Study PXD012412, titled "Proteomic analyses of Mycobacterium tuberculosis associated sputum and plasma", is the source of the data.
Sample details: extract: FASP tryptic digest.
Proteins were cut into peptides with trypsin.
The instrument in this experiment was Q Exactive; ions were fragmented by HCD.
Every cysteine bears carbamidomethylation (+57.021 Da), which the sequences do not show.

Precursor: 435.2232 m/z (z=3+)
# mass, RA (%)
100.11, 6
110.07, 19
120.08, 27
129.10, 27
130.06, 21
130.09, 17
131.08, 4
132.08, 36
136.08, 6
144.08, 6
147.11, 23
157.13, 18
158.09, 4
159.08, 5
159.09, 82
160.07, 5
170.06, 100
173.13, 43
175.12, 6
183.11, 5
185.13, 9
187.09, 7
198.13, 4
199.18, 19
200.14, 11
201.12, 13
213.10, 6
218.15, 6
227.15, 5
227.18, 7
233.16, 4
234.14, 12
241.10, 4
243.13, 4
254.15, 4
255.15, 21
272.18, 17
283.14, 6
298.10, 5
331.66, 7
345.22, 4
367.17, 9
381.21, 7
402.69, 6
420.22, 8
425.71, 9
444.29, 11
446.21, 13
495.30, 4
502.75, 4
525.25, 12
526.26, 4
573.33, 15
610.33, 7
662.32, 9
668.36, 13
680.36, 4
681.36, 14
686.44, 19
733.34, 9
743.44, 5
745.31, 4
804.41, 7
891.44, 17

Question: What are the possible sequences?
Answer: WLLSAAHCFAK, probability 99%

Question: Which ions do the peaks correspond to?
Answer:
| m/z | ion |
|---|---|
| 110.07 | imm. H |
| 120.08 | imm. F |
| 129.10 | y1-H2O |
| 130.09 | y1-NH3 |
| 147.11 | y1 |
| 159.09 | imm. W |
| 183.11 | y3++ |
| 201.12 | y2-NH3 |
| 218.15 | y2 |
| 272.18 | a2 |
| 331.66 | y5++ |
| 367.17 | y6++ |
| 402.69 | y7++ |
| 446.21 | y8++ |
| 502.75 | y9++ |
| 525.25 | y4 |
| 733.34 | y6 |

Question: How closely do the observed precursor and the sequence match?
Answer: The deviation from the calculated m/z of 435.2254 is -5.0 ppm.